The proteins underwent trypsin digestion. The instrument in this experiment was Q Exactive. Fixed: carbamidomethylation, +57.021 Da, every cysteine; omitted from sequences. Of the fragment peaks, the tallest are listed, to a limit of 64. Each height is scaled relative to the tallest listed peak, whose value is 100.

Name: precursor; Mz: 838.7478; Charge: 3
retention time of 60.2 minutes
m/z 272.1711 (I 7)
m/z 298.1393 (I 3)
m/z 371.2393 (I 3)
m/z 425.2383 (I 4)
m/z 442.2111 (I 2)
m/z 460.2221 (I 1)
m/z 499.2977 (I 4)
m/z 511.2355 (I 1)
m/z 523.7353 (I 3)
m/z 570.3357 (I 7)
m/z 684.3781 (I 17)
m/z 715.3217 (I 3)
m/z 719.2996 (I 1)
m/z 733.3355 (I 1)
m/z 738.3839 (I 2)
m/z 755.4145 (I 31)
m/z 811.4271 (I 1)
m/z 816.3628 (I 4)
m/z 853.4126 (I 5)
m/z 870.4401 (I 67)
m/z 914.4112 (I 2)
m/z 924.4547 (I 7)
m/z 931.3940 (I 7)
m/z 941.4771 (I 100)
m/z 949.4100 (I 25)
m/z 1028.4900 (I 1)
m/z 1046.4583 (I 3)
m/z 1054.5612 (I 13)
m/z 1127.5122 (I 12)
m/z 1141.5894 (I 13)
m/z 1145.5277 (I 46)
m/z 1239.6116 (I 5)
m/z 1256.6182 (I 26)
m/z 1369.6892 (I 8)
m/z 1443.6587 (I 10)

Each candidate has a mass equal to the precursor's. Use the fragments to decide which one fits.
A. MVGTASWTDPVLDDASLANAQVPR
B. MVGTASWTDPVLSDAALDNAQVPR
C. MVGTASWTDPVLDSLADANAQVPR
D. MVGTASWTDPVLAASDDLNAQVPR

The answer is C. Match counts for b and y ions: 14 for A, 13 for B, 16 for C and 12 for D.

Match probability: 0.99
Fragment matches:
941.48  y9+
870.44  y8+
1145.53  b11+
755.41  y7+
1256.62  y12+
949.41  b9+
684.38  y6+
1054.56  y10+
1141.59  y11+
1127.51  b11-H2O+
924.45  y9-NH3+
272.17  y2+
931.39  b9-H2O+
570.34  y5+
853.41  y8-NH3+
499.30  y4+
816.36  b8-H2O+
425.24  DPVL internal
371.24  y3+
1046.46  b10+
715.32  b7-H2O+
442.21  b5-H2O+
738.38  y7-NH3+
733.34  b7+
460.22  b5+